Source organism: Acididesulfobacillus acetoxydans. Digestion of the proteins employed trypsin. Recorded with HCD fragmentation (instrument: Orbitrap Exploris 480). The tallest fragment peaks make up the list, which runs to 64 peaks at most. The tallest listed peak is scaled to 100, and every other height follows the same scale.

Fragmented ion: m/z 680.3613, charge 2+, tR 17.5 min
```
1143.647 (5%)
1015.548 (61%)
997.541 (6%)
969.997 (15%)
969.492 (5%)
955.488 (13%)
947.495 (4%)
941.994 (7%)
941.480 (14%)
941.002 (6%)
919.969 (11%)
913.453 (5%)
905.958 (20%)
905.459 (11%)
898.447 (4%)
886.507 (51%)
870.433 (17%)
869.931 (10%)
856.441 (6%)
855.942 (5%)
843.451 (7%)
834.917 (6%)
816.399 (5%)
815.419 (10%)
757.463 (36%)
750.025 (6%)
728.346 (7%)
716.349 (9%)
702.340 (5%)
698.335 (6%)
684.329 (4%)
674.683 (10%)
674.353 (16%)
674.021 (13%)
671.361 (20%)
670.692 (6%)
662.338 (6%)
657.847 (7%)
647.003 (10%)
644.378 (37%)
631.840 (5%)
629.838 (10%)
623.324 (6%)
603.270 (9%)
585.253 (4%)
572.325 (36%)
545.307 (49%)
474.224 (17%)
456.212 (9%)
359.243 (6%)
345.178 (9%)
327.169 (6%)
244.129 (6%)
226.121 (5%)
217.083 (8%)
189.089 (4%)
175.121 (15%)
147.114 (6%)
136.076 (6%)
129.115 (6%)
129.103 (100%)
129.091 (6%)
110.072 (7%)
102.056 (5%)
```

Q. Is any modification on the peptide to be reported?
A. No modifications to list.

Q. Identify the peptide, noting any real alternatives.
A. TDKEELVGEALR (confident)

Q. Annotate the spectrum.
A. y1+ at 175.12 | y3+ at 359.24 | y5+ at 545.31 | y6+ at 644.38 | y7+ at 757.46 | y8+ at 886.51 | y9+ at 1015.55 | y10+ at 1143.65 | y10++ at 572.33 | y11++ at 629.84 | b2+ at 217.08 | b3+ at 345.18 | b4+ at 474.22 | b5+ at 603.27 | b6+ at 716.35 | b7+ at 815.42 | y9-H2O+ at 997.54 | b3-H2O+ at 327.17 | b4-H2O+ at 456.21 | b5-H2O+ at 585.25 | b6-H2O+ at 698.34 | a2+ at 189.09 | precursor-H2O++ at 671.36 | int DK at 244.13 | imm. E at 102.06 | imm. R at 129.12

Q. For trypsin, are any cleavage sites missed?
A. Yes, 1; the enzyme did not cut after K3.

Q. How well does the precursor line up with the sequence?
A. We calculate m/z 680.3594, so the error is +2.9 ppm.

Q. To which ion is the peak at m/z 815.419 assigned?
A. It is b7+ at m/z 815.419: the first 7 residues (TDKEELV), charge 1+.